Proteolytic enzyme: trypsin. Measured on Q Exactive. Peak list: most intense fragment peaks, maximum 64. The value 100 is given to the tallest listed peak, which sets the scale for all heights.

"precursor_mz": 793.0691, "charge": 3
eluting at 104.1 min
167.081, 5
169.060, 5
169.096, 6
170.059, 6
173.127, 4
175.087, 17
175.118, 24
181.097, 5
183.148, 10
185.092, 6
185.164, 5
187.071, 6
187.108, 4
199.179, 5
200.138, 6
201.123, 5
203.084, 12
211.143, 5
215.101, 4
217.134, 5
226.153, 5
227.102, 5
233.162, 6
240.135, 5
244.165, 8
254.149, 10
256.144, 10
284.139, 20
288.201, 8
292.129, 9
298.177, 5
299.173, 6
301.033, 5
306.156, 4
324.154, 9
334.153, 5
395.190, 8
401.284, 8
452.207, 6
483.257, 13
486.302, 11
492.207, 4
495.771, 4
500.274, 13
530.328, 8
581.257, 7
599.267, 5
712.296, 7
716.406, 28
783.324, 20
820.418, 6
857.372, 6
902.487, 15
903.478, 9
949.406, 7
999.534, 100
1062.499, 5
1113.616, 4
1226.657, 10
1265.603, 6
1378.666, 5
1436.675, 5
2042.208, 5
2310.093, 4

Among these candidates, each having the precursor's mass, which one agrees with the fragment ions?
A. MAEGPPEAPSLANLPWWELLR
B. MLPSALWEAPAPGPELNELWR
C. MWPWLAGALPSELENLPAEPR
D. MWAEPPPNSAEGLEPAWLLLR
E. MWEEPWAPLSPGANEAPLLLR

The answer is MAEGPPEAPSLANLPWWELLR, option A. Tally of matched b and y ions: 14 for A, 1 for B, 1 for C, 3 for D and 3 for E.

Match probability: 99%
Assignments: 167.08 int PS-H2O | 169.06 int EG-H2O | 169.10 int AP | 173.13 int SL-CO | 175.09 a2 | 175.12 y1 | 183.15 int LP-CO | 185.09 int PS | 187.07 int EG | 201.12 int SL | 203.08 b2 | 211.14 int LP | 227.10 int PE | 256.14 int PW-CO | 284.14 int PW | 288.20 y2 | 298.18 int PSL | 299.17 int LAN | 324.15 int PPE | 395.19 int PPEA | 401.28 y3 | 483.26 int PSLAN | 500.27 y7 2+ | 530.33 y4 | 712.30 b7 | 716.41 y5 | 783.32 b8 | 902.49 y6 | 949.41 b10-H2O | 999.53 y7 | 1062.50 b11-H2O | 1226.66 y9 | 1265.60 b13 | 1378.67 b14